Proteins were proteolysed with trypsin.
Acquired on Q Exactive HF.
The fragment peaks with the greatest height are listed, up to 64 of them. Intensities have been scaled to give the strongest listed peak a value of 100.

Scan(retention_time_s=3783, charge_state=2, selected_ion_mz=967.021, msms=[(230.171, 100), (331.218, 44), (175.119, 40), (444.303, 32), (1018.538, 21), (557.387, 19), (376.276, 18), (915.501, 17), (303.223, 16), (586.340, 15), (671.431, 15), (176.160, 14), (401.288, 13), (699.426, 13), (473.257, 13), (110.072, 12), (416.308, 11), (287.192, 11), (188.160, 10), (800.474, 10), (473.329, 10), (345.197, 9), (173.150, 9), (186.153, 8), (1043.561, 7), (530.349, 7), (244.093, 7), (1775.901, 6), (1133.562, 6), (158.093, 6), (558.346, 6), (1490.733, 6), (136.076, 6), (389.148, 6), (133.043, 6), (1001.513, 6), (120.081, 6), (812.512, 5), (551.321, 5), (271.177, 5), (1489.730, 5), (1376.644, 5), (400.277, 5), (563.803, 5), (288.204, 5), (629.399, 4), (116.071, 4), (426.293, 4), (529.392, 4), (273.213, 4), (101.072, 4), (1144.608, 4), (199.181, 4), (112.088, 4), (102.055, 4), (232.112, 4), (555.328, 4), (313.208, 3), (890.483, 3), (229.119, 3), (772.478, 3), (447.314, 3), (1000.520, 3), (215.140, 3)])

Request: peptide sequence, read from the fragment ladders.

Precursor at m/z 967.021 and 2+, hence neutral mass 1932.027 Da.

Start at 19.018 (water plus a proton) and follow the y series from the C-terminus:
y1 175.119: +156.101 = R
y2 288.204: +113.085 = L/I
y3 401.288: +113.084 = L/I
y5 629.399: +228.111 = a mass that would fit D + L/I, or E + V, or M + P
y7 890.483: +261.084 = a mass that would fit C(+57.02) + T, or M(+15.99) + N
y8 1018.538: +128.055 = Q
y9 1133.562: +115.024 = D
y11 1376.644: +243.082 = a mass that would fit D + Q, or E + N, or G + W
y12 1489.730: +113.086 = L/I
Final y -> MH+: 443.30 = a mass that would fit L/I + T, after taking off the terminal +229.16

We read the b series from the N-terminus, starting from a proton (1.007):
b1 331.218: +330.211 = T with the terminal +229.16
b2 444.303: +113.085 = L/I
b3 557.387: +113.084 = L/I
b4 671.431: +114.044 = N
b5 800.474: +129.043 = E
b6 915.501: +115.027 = D
b7 1043.561: +128.060 = Q
b8 1144.608: +101.047 = T

The complement of y 629.399 lies 160.03 from b 1144.608: C(+57.02)

From these steps alone: [TMT6plex]-TLLNEDQTC[Carbamidomethyl]<gap 228.111>LLR. L = Leu or Ile.

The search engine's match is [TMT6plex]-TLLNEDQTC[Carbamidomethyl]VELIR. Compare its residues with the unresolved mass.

VE weighs 228.111, for the gap of 228.111.
The peptide's calculated mass is 1932.019 Da.

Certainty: firm, 99%
Ion assignments:
| m/z | ion |
|---|---|
| 175.119 | y1 |
| 288.204 | y2 |
| 401.288 | y3 |
| 629.399 | y5 |
| 890.483 | y7 |
| 1018.538 | y8 |
| 1133.562 | y9 |
| 1376.644 | y11 |
| 1489.730 | y12 |
| 331.218 | b1 |
| 444.303 | b2 |
| 557.387 | b3 |
| 671.431 | b4 |
| 800.474 | b5 |
| 915.501 | b6 |
| 1043.561 | b7 |
| 1144.608 | b8 |
| 158.093 | y1-17 |
| 271.177 | y2-17 |
| 1000.520 | y8-18 |
| 1001.513 | y8-17 |
| 426.293 | b2-18 |
| 303.223 | a1 |
| 416.308 | a2 |
| 529.392 | a3 |
| 772.478 | a5 |
| 229.119 | int VE |
| 244.093 | int NE |
| 389.148 | int C[Carbamidomethyl]VE |
| 101.072 | immonium Q |
| 102.055 | immonium E |
| 112.088 | immonium R-17 |
| 133.043 | immonium C(cam) |
| 230.171 | cleaved tag |
| 1490.733 | y12 13C |